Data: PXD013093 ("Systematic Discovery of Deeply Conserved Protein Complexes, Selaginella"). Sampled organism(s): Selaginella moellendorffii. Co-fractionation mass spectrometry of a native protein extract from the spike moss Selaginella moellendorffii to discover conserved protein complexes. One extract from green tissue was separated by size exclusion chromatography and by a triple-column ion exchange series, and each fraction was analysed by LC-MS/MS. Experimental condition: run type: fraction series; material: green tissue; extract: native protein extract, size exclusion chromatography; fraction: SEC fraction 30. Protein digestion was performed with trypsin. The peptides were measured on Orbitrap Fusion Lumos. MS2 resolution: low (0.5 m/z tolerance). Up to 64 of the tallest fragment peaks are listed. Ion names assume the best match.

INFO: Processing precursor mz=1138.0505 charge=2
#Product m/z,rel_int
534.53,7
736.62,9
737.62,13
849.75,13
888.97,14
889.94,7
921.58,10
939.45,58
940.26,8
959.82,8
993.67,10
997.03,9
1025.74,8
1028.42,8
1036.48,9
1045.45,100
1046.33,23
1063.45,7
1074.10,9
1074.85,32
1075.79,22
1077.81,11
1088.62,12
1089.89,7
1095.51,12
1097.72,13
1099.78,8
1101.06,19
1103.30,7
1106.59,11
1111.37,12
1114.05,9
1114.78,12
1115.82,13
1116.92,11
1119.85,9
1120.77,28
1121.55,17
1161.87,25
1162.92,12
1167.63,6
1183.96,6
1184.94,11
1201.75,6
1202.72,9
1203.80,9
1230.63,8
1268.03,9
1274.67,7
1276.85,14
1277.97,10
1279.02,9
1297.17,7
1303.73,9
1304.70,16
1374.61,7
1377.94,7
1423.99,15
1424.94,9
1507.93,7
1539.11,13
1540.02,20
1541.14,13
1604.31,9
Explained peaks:
y4: 534.53
y6 +SD: 736.62
y7 +L: 849.75
y10 +PGA: 1074.85
y11 +S: 1161.87
y12 +D: 1276.85
y13 +F: 1423.99
y14 +D: 1539.11
y17^2+ +PLQ: 939.45
y19^2+ +PD: 1045.45
b7: 737.62
b10 +DFD: 1114.78
b11 +S: 1201.75
b15: 1540.02
y9-H2O: 959.82
b10-NH3: 1097.72
y10 13C: 1075.79
y11 13C: 1162.92
y12 13C: 1277.97
y13 13C: 1424.94
b15 13C: 1541.14
Putative peptide: ADPDPLQDFDSPGALSDFVLR (confident, 99%)
Modifications: none | Chemical formula: C101H151N25O35 | Calculated monoisotopic mass: 2274.0804 Da | Precursor error: +2.6 ppm | Precursor neutral mass: 2274.086 Da | Peptide ends: one end was not made by the enzyme | Order taken from the database: A1-D2, P3-D4, P5-Q7, P12-A14, S16-D17, F18-R21